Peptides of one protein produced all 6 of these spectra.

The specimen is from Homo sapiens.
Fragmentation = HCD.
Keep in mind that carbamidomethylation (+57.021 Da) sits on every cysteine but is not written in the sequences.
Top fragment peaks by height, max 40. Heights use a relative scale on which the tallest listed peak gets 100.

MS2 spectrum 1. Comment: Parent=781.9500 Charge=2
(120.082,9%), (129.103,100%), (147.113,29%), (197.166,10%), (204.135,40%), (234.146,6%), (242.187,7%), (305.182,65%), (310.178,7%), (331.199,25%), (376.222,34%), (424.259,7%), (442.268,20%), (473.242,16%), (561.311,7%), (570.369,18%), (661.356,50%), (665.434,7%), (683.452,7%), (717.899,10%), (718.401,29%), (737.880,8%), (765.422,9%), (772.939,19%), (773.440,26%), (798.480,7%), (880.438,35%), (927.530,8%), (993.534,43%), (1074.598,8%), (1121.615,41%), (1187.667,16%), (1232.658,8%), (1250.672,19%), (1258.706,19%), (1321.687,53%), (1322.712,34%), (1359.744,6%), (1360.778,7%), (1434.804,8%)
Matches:
1. KIAEKIDEFLATGK: 90%
Ion assignments:
- 129.103: y1-H2O
- 305.182: y3
- 1321.687: y12
- 661.356: y12^2
- 993.534: y9
- 1121.615: y10
- 204.135: y2
- 880.438: y8
- 376.222: y4
- 147.113: y1
- 773.440: p-NH3^2
- 442.268: b4
- 772.939: p-H2O^2
- 1258.706: b11
- 1250.672: y11
- 570.369: b5
- 1187.667: b10
- 717.899: y13^2
- 765.422: y7
- 120.082: immonium F
- 1074.598: b9
- 1434.804: y13
- 1232.658: y11-H2O
- 927.530: b8
- 561.311: y10^2
- 683.452: b6
- 798.480: b7
- 665.434: b6-H2O
- 242.187: b2
- 424.259: b4-H2O
- 1359.744: b12

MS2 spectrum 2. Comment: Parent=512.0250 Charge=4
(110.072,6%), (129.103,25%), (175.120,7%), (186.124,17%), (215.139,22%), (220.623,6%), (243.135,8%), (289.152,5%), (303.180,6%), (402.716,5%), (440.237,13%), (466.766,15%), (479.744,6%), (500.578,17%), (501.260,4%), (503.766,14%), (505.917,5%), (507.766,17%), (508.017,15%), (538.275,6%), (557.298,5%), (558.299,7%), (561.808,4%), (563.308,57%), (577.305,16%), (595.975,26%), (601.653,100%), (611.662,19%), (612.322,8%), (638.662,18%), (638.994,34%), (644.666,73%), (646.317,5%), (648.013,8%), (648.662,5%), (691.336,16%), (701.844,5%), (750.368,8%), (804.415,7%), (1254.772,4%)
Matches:
1. LEDLRKNEDKLNHHQR: 99%
Ion assignments:
- 601.653: y14^3
- 644.666: y15^3
- 563.308: y13^3
- 215.139: a2
- 507.766: p-NH3^4
- 577.305: y4
- 691.336: y5
- 508.017: p-NH3^4+i
- 466.766: y7^2
- 440.237: y3
- 243.135: b2
- 612.322: b10-H2O^2
- 175.120: y1
- 804.415: y6
- 110.072: immonium H
- 303.180: y2
- 220.623: y3^2
- 289.152: y4^2
- 402.716: y6^2

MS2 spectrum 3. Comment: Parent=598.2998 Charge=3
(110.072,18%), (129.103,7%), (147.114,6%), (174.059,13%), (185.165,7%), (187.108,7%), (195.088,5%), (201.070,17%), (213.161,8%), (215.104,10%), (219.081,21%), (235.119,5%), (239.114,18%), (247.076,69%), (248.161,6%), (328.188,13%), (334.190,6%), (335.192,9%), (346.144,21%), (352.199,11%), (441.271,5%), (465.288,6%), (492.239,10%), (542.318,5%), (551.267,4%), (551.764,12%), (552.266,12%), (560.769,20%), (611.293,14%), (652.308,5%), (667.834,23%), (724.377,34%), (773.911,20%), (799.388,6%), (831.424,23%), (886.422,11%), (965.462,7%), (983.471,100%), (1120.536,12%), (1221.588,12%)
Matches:
1. MDVLLTHPSFTSESTK: 99%
Ion assignments:
- 983.471: y9
- 247.076: b2
- 724.377: y13^2
- 831.424: y15^2
- 667.834: y12^2
- 346.144: b3
- 219.081: a2
- 773.911: y14^2
- 560.769: y10^2
- 110.072: immonium H
- 239.114: internal TH
- 611.293: y11^2
- 328.188: internal DVL
- 1221.588: y11
- 552.266: y10-H2O^2+i
- 551.764: y10-H2O^2
- 1120.536: y10
- 886.422: y8
- 352.199: internal LTH
- 215.104: internal DV
- 492.239: y9^2
- 335.192: y3
- 213.161: internal VL
- 965.462: y9-H2O
- 185.165: internal VL-CO
- 129.103: y1-H2O
- 187.108: internal DV-CO
- 799.388: y7
- 248.161: y2
- 334.190: internal LTH-H2O
- 147.114: y1
- 235.119: internal HP
- 441.271: internal DVLL
- 551.267: y5

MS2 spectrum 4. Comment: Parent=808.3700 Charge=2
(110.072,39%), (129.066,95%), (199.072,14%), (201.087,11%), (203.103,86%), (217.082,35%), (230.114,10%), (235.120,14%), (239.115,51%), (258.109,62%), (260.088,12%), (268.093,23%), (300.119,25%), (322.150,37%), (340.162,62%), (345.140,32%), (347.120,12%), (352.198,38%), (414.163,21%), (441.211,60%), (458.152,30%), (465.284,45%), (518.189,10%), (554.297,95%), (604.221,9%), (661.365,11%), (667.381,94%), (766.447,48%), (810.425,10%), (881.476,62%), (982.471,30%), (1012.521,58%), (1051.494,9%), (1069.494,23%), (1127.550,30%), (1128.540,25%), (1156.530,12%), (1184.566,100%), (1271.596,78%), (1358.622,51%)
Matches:
1. GAESSGDMDVLLTHPS: 99%
Ion assignments:
- 1184.566: y11
- 554.297: y5
- 129.066: b2
- 667.381: y6
- 203.103: y2
- 1271.596: y12
- 258.109: b3
- 881.476: y8
- 340.162: y3
- 441.211: y4
- 1012.521: y9
- 1358.622: y13
- 239.115: internal TH
- 766.447: y7
- 465.284: internal LLTH
- 110.072: immonium H
- 352.198: internal LTH
- 322.150: y3-H2O
- 217.082: internal ES
- 345.140: b4
- 1127.550: y10
- 414.163: b5-H2O
- 235.120: internal HP
- 199.072: internal ES-H2O
- 260.088: internal SGD
- 347.120: internal SSGD
- 201.087: internal AE
- 230.114: a3
- 604.221: b7

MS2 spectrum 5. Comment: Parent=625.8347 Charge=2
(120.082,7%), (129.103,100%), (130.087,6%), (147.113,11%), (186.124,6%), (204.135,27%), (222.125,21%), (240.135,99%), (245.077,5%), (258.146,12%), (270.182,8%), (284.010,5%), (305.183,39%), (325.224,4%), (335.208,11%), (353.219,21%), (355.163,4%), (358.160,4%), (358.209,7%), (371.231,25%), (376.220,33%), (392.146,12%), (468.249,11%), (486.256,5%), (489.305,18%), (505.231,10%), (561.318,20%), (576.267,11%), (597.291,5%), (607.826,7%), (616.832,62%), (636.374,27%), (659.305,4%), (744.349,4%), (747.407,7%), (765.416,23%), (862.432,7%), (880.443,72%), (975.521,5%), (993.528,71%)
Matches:
1. EKIDEFLATGK: 99%
Ion assignments:
- 129.103: y1-H2O
- 240.135: b2-H2O
- 880.443: y8
- 993.528: y9
- 616.832: p-H2O^2
- 305.183: y3
- 376.220: y4
- 204.135: y2
- 636.374: y6
- 371.231: b3
- 765.416: y7
- 353.219: b3-H2O
- 561.318: y10^2
- 489.305: y5
- 258.146: b2
- 392.146: internal DEF
- 468.249: b4-H2O
- 147.113: y1
- 505.231: internal IDEF
- 120.082: immonium F
- 358.209: y4-H2O
- 747.407: y7-H2O
- 862.432: y8-H2O
- 130.087: y1-NH3
- 186.124: y2-H2O
- 597.291: b5-H2O
- 245.077: internal DE
- 975.521: y9-H2O
- 486.256: b4
- 358.160: internal IDE

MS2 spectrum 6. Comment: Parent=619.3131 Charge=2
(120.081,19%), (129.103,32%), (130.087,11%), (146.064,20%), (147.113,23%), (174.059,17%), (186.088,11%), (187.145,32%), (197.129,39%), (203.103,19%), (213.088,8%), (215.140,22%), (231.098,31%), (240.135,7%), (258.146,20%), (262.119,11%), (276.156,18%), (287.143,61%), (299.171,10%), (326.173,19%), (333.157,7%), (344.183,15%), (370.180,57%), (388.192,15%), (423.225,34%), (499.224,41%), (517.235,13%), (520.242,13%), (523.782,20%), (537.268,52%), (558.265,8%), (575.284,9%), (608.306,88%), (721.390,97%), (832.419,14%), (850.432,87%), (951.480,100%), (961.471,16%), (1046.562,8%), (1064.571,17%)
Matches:
1. [+42.0106]-MLTELANFEK: 99%
Ion assignments:
- 951.480: y8
- 721.390: y6
- 608.306: y5
- 850.432: y7
- 287.143: b2
- 370.180: b3-H2O
- 537.268: y4
- 499.224: b4-H2O
- 197.129: internal LT-H2O
- 423.225: y3
- 187.145: internal LT-CO
- 129.103: y1-H2O
- 231.098: internal TE
- 147.113: y1
- 215.140: internal LT
- 258.146: y2-H2O
- 146.064: a1
- 523.782: y9-H2O^2
- 326.173: internal LTE-H2O
- 120.081: immonium F
- 203.103: internal TE-CO
- 276.156: y2
- 1064.571: y9
- 174.059: b1
- 344.183: internal LTE
- 388.192: b3
- 832.419: y7-H2O
- 520.242: y4-NH3
- 517.235: b4
- 262.119: internal NF
- 186.088: internal AN
- 130.087: y1-NH3
- 299.171: internal LAN
- 213.088: internal TE-H2O
- 1046.562: y9-H2O
- 333.157: internal ANF

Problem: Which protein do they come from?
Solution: DNA polymerase beta (POLB, P06746).

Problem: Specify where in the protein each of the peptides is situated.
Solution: MLTELANFEK (18-27), KIAEKIDEFLATGK (68-81), EKIDEFLATGK (71-81), LEDLRKNEDKLNHHQR (122-137), GAESSGDMDVLLTHPS (184-199), MDVLLTHPSFTSESTK (191-206).

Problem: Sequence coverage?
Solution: Sequence coverage is 19% (63 of 335 residues).